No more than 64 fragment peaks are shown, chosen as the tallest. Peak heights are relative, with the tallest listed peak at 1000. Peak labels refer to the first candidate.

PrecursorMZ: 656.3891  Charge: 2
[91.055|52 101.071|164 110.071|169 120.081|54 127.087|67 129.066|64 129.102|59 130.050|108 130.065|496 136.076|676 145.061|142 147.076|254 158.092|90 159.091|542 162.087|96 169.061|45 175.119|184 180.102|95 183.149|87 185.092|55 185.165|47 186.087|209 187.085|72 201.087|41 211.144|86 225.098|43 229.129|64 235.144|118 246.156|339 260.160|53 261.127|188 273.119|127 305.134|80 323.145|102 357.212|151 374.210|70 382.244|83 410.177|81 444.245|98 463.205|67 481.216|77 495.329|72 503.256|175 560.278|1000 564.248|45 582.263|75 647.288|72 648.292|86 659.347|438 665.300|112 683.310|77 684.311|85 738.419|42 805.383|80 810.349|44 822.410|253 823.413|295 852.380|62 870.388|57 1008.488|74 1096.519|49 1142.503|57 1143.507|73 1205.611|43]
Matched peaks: nothing assigned
Leading candidate: unidentified

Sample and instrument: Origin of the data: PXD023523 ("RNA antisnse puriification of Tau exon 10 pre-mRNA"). The material is from Homo sapiens. RNA antisense purification with mass spectrometry (RAP-MS) was used to identify RNA-binding proteins that interact with Tau pre-mRNA around exon 10 in UV-crosslinked SH-SY5Y neuroblastoma cells stably expressing a Tau minigene. Pull-downs with Tau minigene-targeting probes were compared with pull-downs using GAPDH mature mRNA probes as a negative control, two replicates each. Sample details: strain: SH-SY5Y; material: cells; genotype: stably expressing Tau minigene; treatment: GAPDH mRNA probe pull-down (control); extract: RNA antisense purification after UV crosslinking. Proteolysis: trypsin. Tandem mass spectra were obtained on Q Exactive HF by means of HCD fragmentation.